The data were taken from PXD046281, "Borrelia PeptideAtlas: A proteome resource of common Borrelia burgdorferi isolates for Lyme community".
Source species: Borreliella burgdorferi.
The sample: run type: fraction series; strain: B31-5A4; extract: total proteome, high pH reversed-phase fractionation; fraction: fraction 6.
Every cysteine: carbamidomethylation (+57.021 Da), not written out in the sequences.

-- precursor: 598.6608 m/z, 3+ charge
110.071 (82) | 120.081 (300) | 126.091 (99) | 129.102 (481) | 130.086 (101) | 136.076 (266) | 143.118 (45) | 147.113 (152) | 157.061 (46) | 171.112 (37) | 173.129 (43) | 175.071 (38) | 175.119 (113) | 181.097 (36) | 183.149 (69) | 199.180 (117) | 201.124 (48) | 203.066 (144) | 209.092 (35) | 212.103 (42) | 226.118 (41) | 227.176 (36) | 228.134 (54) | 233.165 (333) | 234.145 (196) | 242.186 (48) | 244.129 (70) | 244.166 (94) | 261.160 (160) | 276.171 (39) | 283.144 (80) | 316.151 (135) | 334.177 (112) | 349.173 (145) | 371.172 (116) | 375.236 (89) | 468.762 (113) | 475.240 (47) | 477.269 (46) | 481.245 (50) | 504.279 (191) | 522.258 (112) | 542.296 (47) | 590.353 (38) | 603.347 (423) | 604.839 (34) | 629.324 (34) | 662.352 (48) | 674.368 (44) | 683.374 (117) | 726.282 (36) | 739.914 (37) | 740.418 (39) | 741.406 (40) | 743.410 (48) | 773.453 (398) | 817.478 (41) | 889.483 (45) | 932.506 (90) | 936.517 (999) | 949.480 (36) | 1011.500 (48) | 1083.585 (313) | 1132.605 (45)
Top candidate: SDLIGTFKDLNIKN[+0.9840]SK, probability 99%
PTMs: deamidation on N14; Precursor error: +1.9 ppm; Share of listed intensity explained: 31%; Bond coverage: 10 of 15; Observed mass: 1792.961 Da; Order not shown by the fragments: S1-D2, G5-K8, L10-N11
Peaks accounted for: imm F (120.081); y1-H2O (129.102); y1-NH3 (130.086); y1 (147.113); a2 (175.071); b2 (203.066); y2 (234.145); b3 (316.151); y3 (349.173); y4 (477.269); int FKDL (504.279); y5 (590.353); y12-H2O++ (674.368); y12++ (683.374); y13++ (739.914); y13++ iso1 (740.418); y7 (817.478); y8 (932.506)